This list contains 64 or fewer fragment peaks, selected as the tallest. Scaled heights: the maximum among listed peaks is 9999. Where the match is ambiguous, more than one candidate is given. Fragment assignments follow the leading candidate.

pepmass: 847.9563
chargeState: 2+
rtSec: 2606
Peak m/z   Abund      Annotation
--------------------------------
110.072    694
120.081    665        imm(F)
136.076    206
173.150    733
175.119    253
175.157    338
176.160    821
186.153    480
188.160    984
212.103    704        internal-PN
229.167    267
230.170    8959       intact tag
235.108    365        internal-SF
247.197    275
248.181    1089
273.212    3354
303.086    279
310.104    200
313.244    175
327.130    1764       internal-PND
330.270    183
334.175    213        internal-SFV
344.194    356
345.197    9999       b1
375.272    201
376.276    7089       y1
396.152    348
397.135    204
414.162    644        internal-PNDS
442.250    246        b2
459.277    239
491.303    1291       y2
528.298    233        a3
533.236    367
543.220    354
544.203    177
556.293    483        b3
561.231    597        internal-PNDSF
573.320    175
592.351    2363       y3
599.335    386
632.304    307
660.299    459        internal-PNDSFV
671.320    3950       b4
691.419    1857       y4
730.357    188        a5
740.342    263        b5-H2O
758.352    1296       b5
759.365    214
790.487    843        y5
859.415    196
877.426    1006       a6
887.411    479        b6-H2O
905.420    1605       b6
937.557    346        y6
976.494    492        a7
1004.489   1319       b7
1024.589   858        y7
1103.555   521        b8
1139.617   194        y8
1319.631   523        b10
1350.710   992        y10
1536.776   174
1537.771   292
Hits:
#1 [TMT6plex]-DPNDSFVVTDK[TMT6plex], probability 99%
Chemical formula: C69[13C]8H121N15[15N]2O25
Monoisotopic mass: 1693.8929 Da
Explained intensity: 79%
Bond coverage: 10 of 10
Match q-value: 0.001
From protein: U6 snRNA-associated Sm-like protein LSm7, putative (PF3D7_1209200, Q8I5V6)
Residues: 63-73
Species: Plasmodium falciparum
Observed mass: 1693.898 Da

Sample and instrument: The origin of the sample is Plasmodium falciparum. Recorded for this sample: run type: fraction series; material: live cells; treatment: SC83288 dose series and vehicle (DMSO); thermal challenge temperature: 37 °C; TMT channels: 10-point SC83288 concentration range and DMSO; fraction: 8. The peptides result from digestion with trypsin. For these measurements the instrument was Q Exactive and fragmentation was done by HCD.